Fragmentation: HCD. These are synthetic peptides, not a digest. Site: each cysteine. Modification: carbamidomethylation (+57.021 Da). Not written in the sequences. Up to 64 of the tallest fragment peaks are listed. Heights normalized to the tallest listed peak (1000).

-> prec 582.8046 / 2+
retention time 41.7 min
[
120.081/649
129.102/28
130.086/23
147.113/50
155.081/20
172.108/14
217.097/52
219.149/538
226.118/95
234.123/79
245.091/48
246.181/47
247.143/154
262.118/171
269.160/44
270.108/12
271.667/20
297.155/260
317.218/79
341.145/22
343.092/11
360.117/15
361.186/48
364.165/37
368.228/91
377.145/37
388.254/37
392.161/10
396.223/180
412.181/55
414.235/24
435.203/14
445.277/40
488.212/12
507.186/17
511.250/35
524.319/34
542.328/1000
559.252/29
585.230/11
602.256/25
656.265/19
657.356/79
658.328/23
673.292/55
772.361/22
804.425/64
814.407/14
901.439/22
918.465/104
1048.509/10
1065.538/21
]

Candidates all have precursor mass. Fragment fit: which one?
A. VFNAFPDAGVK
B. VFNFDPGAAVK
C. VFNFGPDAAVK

Choice B (VFNFDPGAAVK).

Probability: 0.99
Fragment matches:
542.328,y6
120.081,immonium F
219.149,a2
297.155,internal PGAA
396.223,internal PGAAV
262.118,internal FN
247.143,b2
918.465,y9
226.118,internal PGA
234.123,internal FN-CO
317.218,y3
657.356,y7
804.425,y8
147.113,y1
361.186,b3
246.181,y2
445.277,y5
377.145,internal NFD
388.254,y4
129.102,y1-H2O
130.086,y1-NH3
341.145,internal DPGA
901.439,y9-NH3
1065.538,y10
271.667,y6++
155.081,internal PG
270.108,internal DPG
1048.509,y10-NH3